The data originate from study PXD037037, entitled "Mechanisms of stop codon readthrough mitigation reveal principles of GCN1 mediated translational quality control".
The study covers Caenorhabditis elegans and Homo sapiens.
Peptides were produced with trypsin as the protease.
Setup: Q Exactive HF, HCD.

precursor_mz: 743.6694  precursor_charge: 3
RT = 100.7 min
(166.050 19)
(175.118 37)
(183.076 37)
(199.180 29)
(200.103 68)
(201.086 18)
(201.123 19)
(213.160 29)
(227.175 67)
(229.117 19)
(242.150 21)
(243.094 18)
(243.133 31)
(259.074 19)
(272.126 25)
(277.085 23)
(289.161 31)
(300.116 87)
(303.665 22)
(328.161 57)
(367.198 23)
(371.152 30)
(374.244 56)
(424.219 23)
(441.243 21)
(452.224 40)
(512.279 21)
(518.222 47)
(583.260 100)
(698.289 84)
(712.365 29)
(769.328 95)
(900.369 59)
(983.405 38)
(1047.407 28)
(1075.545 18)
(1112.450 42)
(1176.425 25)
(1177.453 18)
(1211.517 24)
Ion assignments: 583.260 y4, 769.328 y6, 698.289 y5, 200.103 b2, 900.369 y7, 328.161 b3, 1112.450 y9-CH4SO, 452.224 y3, 983.405 y8-CH4SO, 183.076 b2-NH3, 175.118 y1, 243.133 internal EL, 289.161 y2, 712.365 b7, 1047.407 y8, 272.126 internal AAE, 1211.517 y10-CH4SO, 424.219 b4-NH3, 277.085 internal EM[Oxidation], 512.279 b5, 441.243 b4, 242.150 internal QL, 201.123 internal EV-CO, 259.074 internal EM[Oxidation]-H2O, 229.117 internal EV, 201.086 internal AE
Peptide matches:
* AQQLAAELEVEM[Oxidation]MADMYNR, probability 98%
PTMs: oxidation on M12
Calculated mass: 2227.9912 Da
Mass error: -2.2 ppm
Matched intensity: 67%
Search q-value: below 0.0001
Protein match: Mitochondrial import inner membrane translocase subunit Tim10 (TIMM10, P62072)
Protein positions: 6-24
Organism: Homo sapiens
Observed mass: 2227.986 Da
Residues whose order the peaks leave open: A1-Q2, A6-E7, L8-E11